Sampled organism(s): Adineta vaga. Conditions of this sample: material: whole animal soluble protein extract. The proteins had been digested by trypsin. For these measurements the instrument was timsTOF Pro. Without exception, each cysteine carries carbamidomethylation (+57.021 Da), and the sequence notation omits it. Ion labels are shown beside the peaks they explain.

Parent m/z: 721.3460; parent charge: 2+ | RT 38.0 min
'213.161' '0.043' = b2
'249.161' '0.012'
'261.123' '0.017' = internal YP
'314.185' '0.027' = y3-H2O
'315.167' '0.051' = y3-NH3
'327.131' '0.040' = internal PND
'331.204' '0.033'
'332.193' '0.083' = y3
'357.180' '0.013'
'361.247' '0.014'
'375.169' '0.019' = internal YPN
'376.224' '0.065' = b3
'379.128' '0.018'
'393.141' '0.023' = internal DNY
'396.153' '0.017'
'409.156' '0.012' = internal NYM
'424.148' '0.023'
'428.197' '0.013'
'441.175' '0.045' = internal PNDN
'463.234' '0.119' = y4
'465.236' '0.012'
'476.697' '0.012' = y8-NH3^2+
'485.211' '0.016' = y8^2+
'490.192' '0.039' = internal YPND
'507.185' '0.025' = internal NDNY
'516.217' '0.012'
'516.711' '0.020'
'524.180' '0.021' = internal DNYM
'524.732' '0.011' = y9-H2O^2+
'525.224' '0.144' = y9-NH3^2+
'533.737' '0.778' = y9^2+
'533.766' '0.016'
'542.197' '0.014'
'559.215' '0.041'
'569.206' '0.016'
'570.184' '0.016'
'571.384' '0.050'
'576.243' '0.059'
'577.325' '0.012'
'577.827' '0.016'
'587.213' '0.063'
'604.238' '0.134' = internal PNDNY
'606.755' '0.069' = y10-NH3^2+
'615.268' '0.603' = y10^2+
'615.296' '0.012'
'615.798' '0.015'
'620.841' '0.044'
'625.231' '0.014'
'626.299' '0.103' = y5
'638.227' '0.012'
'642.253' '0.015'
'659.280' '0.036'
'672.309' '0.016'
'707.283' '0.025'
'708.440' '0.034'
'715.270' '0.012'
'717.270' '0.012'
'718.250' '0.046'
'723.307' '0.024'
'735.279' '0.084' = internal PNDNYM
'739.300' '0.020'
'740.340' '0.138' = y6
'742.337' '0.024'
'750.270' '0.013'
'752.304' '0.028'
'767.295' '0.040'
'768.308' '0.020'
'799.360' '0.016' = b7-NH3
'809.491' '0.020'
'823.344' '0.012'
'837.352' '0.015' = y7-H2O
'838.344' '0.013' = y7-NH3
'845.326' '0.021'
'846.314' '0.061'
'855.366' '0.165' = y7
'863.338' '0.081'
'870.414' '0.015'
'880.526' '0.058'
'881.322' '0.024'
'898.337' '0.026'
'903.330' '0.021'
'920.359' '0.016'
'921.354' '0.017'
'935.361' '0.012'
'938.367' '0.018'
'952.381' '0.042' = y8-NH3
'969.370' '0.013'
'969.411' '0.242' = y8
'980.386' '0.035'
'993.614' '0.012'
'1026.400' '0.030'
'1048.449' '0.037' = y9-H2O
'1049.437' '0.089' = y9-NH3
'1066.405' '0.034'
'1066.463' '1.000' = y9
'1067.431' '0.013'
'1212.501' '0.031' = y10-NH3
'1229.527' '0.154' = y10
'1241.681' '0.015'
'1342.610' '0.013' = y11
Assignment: VLYPNDNYMQGK
Confidence: 0.99
Elemental formula: C64H96N16O20S; Monoisotopic mass: 1440.6708 Da; Mass error: +4.6 ppm; Matched intensity: 75%; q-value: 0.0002; Order not shown by the fragments: Q10-K12